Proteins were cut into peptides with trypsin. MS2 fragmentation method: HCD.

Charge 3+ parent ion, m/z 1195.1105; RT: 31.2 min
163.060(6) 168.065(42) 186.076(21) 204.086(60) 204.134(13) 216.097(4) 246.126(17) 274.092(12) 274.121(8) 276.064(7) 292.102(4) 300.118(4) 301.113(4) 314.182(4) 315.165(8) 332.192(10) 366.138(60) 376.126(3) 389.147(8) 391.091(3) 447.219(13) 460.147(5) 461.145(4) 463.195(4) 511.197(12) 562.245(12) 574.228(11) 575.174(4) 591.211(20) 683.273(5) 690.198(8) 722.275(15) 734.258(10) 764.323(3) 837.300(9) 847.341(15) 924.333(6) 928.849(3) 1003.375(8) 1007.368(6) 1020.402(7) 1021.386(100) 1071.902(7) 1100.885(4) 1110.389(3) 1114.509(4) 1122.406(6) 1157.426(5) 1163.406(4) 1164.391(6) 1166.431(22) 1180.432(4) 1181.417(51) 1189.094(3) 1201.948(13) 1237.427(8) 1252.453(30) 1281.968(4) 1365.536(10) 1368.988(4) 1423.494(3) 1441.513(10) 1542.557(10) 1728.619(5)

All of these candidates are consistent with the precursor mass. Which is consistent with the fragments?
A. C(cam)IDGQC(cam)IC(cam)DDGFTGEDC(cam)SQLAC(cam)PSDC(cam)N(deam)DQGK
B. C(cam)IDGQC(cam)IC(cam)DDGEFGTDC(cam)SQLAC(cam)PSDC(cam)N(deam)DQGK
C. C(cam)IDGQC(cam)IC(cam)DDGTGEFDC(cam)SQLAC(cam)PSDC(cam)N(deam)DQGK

A (C(cam)IDGQC(cam)IC(cam)DDGFTGEDC(cam)SQLAC(cam)PSDC(cam)N(deam)DQGK).

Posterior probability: 0.99
Peak annotations: 204.134 y2+, 216.097 SQ internal, 246.126 a2+, 274.121 b2+, 276.064 C(cam)D internal, 300.118 PSD internal, 301.113 DGQ internal, 314.182 y3-H2O+, 315.165 y3-NH3+, 332.192 y3+, 376.126 C(cam)SQ internal, 389.147 b3+, 391.091 C(cam)DD internal, 447.219 y4+, 460.147 C(cam)PSD internal, 461.145 DGQC(cam) internal, 511.197 y9++, 562.245 y5+, 574.228 b5+, 575.174 PSDC(cam)N(deam) internal, 591.211 y10++, 683.273 y12++, 690.198 PSDC(cam)N(deam)D internal, 722.275 y6+, 734.258 b6+, 837.300 y7+, 847.341 b7+, 924.333 y8+, 1003.375 y9-H2O+, 1007.368 b8+, 1021.386 y9+, 1071.902 y19++, 1122.406 b9+, 1163.406 y10-H2O+, 1164.391 y10-NH3+, 1181.417 y10+, 1189.094 prec-H2O+++, 1237.427 b10+, 1252.453 y11+, 1365.536 y12+, 1368.988 y24++, 1423.494 b12-H2O+, 1441.513 b12+, 1542.557 b13+, 1728.619 b15+